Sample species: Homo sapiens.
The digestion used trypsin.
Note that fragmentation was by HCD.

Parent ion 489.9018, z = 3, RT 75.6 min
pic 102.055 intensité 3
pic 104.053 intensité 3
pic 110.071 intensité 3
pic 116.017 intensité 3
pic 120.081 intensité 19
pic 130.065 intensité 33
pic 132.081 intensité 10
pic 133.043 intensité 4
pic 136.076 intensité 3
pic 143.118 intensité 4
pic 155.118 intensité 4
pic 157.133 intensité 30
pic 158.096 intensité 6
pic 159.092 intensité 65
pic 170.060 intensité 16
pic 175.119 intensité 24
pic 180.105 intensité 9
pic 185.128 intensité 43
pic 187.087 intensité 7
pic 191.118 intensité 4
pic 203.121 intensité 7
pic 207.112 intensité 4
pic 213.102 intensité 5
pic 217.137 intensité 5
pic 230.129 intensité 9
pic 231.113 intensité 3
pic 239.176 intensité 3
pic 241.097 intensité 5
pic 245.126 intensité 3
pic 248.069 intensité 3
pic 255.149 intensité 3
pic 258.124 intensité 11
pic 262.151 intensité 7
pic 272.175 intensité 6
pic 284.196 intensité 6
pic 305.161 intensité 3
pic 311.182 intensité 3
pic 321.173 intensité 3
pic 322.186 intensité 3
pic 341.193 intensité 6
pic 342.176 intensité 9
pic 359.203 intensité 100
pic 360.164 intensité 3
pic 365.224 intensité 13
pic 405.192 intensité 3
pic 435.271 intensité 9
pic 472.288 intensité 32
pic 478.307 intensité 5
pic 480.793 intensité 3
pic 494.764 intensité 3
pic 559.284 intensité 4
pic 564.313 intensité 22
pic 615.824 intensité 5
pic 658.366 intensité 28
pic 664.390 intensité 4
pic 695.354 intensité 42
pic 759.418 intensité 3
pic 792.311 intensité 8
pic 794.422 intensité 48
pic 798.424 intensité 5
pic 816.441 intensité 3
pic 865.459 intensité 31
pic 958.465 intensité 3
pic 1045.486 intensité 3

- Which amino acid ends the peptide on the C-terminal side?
  Arginine (R)

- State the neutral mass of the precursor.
  1466.684 Da, found by subtracting 1.00728 from the m/z and multiplying the difference by 3.

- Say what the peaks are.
  y1 +R 175.119 | y2 +S 262.151 | y3 +P 359.203 | y3++ 180.105 | y4 +L 472.288 | y5 +W 658.366 | y6 +T 759.418 | y7 +G 816.441 | b2 +WA 258.124 | b3 +F 405.192 | y2-NH3 245.126 | y3-H2O 341.193 | y3-NH3 342.176 | y5-NH3++ 321.173 | y7-H2O 798.424 | y9-H2O 1045.486 | b7-H2O 792.311 | a2 230.129 | internal-SC[Carbamidomethyl] 248.069 | imm. F 120.081 | imm. C(cam) 133.043 | imm. W 159.092

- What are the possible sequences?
  #1 WAFSC[Carbamidomethyl]GTWLPSR (confidence 99%)

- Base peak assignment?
  The m/z 359.203 peak is y3, meaning the last 3 residues (PSR), charge 1+.

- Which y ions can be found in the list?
  y1, y2, y3, y4, y5, y6 and y7.